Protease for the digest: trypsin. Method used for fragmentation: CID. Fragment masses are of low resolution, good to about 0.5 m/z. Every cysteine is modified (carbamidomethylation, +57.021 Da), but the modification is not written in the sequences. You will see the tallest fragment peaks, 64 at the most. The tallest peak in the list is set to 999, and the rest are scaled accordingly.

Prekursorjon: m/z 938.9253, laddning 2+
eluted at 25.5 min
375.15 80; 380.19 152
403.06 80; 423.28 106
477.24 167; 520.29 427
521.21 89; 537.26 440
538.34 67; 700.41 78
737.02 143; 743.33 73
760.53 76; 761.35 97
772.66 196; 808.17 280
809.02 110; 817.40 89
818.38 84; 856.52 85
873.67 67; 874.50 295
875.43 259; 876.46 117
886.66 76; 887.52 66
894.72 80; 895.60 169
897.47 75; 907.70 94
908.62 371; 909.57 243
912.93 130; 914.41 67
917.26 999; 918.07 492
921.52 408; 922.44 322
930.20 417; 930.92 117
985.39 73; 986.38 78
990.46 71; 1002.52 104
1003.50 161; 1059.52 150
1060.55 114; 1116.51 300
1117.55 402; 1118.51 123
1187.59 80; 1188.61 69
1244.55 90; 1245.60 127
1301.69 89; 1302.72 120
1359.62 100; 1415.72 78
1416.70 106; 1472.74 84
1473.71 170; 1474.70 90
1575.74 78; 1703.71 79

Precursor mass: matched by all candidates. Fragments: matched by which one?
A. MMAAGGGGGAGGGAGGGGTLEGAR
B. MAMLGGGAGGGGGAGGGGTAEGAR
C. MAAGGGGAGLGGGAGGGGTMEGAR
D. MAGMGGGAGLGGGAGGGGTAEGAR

A (MMAAGGGGGAGGGAGGGGTLEGAR). b and y ion matches: 20 for A, 5 for B, 4 for C and 6 for D.

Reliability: 99%
Annotated peaks: 737.02 is y20^2 | 743.33 is b10-18 | 760.53 is y8 | 761.35 is b10 | 772.66 is y21^2 | 808.17 is y22^2 | 817.40 is y9 | 818.38 is b11 | 856.52 is y10-18 | 873.67 is y23^2 | 874.50 is y10 | 875.43 is b12 | 876.46 is b12 13C | 914.41 is b13-18 | 930.20 is precursor-18^2 | 985.39 is b14-18 | 986.38 is b14-17 | 1002.52 is y12 | 1003.50 is b14 | 1059.52 is y13 | 1116.51 is y14 | 1117.55 is b16 | 1118.51 is b16 13C | 1187.59 is y15 | 1188.61 is y15 13C | 1244.55 is y16 | 1301.69 is y17 | 1415.72 is y19 | 1472.74 is y20